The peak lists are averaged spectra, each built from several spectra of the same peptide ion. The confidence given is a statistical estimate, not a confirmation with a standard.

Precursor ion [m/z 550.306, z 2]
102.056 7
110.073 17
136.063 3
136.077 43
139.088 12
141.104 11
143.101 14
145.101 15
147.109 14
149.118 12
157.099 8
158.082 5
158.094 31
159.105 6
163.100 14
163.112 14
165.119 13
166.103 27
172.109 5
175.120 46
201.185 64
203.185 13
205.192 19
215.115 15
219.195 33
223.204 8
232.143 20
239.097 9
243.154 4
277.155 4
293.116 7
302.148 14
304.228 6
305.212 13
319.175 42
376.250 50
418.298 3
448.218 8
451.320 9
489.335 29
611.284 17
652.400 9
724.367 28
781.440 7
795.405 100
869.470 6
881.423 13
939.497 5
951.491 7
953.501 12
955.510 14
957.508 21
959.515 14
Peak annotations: y1 +R 175.120 | y2 +G 232.143 | y3 +S 319.175 | y4 +E 448.218 | y5 +Y 611.284 | y6 +L 724.367 | b1 +[+304.2054]-A 376.250 | b2 +L 489.335 | b3 +Y 652.400 | b4 +E 781.440 | y1-17 158.094 | y2-17 215.115 | y3-17 302.148 | E immonium 102.056 | Y immonium 136.077 | intact tag 305.212
Possible sequences: {"[+304.2054]-ALYESGR": "99%"}
Modified residues: an iTRAQ 8-plex tag on the N-terminus
Chemical formula: C41[13C]7H78N13[15N]O15
Theoretical neutral mass: 1098.5976 Da
Cleavages seen: 6 of 6

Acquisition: Biological source: Escherichia coli. Dissociation method: HCD.